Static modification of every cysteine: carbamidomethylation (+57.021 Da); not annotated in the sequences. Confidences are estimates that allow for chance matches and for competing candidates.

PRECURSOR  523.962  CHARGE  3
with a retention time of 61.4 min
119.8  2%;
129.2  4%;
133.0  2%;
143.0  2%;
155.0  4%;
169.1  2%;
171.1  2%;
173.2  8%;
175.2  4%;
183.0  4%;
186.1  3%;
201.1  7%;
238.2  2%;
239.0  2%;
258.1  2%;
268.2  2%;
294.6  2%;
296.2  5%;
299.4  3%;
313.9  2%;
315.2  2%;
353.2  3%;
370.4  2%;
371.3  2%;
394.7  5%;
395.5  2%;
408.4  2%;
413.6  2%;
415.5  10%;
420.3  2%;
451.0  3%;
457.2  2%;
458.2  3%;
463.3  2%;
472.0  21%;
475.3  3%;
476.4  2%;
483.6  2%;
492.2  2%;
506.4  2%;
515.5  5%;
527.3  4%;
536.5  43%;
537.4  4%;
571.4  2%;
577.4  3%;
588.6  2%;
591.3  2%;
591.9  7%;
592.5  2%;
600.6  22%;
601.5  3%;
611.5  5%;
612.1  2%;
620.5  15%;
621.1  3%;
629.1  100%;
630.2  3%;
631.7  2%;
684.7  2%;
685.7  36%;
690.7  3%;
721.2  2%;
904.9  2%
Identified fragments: a2 at 173.2, y1 at 175.2, b2 at 201.1, b3-H2O at 296.2, b4-H2O at 353.2, y7^2 at 415.5, y4-NH3 at 458.2, y8^2 at 472.0, y4 at 475.3, y9^2 at 536.5, y10^2 at 600.6, b12^2 at 620.5, y11^2 at 629.1, y12^2 at 685.7
Peptide call: EALGQEIQLLSGRR, probability 99%
Calculated mass: 1568.8635 Da
Share of listed intensity explained: 68%
Cleavages seen: 9 of 13
Stretches of unproven order: E1-A2, Q8-L10, S11-G12

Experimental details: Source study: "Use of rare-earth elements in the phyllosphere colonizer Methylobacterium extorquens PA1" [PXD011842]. Organism(s): Methylorubrum extorquens PA1. The sample: strain: PA1; material: bacterial cells. Enzyme used for proteolysis: trypsin. Peptides were fragmented with HCD and the spectra were recorded on Orbitrap Fusion. The fragment scans are low resolution (about ±0.5 m/z).